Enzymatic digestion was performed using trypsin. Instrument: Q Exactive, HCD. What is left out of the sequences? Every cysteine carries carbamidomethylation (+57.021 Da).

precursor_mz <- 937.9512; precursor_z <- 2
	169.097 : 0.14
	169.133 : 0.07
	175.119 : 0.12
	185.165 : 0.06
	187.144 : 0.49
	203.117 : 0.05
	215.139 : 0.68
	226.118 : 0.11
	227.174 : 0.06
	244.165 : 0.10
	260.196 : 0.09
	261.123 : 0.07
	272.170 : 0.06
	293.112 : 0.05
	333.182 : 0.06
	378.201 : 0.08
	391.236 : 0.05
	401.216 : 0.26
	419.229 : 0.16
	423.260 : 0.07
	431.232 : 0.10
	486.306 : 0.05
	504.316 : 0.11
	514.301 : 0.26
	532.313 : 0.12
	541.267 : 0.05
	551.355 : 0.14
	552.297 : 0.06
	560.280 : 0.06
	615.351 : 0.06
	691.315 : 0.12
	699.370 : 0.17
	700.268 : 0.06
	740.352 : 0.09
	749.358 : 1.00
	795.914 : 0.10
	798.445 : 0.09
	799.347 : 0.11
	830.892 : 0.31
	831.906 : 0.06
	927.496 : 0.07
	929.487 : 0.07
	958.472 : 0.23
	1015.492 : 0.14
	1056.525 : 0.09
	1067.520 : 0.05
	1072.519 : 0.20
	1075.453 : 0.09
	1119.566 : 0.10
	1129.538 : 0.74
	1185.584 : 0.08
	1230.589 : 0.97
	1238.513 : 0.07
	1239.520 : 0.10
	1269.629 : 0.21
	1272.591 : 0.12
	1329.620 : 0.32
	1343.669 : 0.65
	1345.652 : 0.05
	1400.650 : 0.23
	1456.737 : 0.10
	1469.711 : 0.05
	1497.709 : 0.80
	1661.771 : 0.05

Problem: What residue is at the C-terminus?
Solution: Lysine [K].

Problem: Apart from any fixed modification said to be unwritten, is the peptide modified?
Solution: No, there is none to report.

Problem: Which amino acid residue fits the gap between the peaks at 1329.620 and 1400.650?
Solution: Peak-to-peak difference 71.030; matches alanine (A), residue mass 71.037.

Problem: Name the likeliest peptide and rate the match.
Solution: TLYPAGSEEEVFEYLK
Confidence: 90%

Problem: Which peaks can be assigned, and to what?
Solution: y13 2+ (749.358); y13 (1497.709); b2 (215.139); a2 (187.144); y11 (1329.620); y14 2+ (830.892); y12 (1400.650); y5 (699.370); int(PA) (169.097); y10 (1272.591); int(PAG) (226.118); y13-H2O 2+ (740.352); y2 (260.196); y6 (798.445); y8 (1056.525); b3 (378.201); y3 (423.260); int(YP) (261.123); y4 (552.297); int(EY) (293.112)